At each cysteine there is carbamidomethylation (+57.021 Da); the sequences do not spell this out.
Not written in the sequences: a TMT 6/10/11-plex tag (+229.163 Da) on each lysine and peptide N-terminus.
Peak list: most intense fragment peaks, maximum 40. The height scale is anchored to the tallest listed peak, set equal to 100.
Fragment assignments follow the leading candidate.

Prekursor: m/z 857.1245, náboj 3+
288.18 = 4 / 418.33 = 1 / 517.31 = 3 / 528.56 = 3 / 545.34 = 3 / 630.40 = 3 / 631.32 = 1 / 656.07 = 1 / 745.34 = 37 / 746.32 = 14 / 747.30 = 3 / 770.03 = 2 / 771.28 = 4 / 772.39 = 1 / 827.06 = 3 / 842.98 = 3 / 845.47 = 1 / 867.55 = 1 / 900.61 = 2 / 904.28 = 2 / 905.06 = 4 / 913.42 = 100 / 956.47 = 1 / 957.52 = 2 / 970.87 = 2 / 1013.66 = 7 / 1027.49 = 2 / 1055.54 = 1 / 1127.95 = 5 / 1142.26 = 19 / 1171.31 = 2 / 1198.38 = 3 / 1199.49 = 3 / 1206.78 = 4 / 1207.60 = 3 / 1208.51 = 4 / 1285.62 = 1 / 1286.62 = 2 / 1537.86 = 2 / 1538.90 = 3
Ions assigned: 288.18: y2, 545.34: y4, 771.28: y6, 913.42: y15(2+), 418.33: b2, 517.31: b3, 630.40: b4, 745.34: b5, 956.47: b7, 1055.54: b8, 1198.38: b19(2+), 631.32: b4+i, 746.32: b5+i, 772.39: y6+i
Putative peptide: STVLDPNVLVTCNRPEQEIR - 99%
Modified residues: only the fixed ones
Theoretical neutral mass: 2568.3533 Da
Matched intensity: 67%
Taxon: Homo sapiens
Observed mass: 2568.352 Da
Termini: one end was not made by the enzyme
Residues whose order the peaks leave open: S1-T2, P6-N7, L9-R14, P15-E16, Q17-E18

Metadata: The sample was taken from Homo sapiens. Recorded for this sample: material: cells (streptavidin-enriched proximity-labeled proteins); genotype: doxycycline-inducible AT1R-APEX overexpression; extract: biotin-streptavidin enrichment; method: TMT multiplexed labeling, Orbitrap. Protein digestion was performed with trypsin. The method of fragmentation was CID. Fragment m/z values are accurate only to about 0.5.